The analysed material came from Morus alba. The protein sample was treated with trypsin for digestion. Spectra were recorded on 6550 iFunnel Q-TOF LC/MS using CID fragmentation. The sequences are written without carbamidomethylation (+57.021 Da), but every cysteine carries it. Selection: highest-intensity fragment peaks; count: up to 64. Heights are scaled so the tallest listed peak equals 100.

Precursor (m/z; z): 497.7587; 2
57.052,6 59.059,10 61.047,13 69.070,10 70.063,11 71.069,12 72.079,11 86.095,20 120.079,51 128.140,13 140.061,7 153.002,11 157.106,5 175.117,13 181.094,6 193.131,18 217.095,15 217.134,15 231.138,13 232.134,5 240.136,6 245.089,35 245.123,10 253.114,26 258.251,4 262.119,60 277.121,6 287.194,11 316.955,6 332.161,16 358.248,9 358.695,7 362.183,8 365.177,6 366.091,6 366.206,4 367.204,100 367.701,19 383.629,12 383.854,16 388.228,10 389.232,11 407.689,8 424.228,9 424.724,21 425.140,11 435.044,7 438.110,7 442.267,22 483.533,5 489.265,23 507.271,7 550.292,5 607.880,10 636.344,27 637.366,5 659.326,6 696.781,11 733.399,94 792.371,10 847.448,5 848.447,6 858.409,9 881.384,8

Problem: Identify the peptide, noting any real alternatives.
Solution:
#1 FNPFTGVGR | very strong

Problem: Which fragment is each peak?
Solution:
70.063	P immonium
72.079	V immonium
120.079	F immonium
175.117	y1
245.089	b2-NH3
262.119	b2
358.695	y7-NH3++
367.204	y7++
388.228	y4
424.228	y8++
636.344	y6
733.399	y7
847.448	y8

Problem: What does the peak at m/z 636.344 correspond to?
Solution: m/z 636.344 = y6; the last 6 residues (FTGVGR), charge 1+.

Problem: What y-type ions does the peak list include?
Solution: y1, y4, y6, y7 and y8.

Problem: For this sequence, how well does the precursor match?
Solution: Expected m/z 497.7589; deviation -0.4 ppm.

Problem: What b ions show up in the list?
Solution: b2.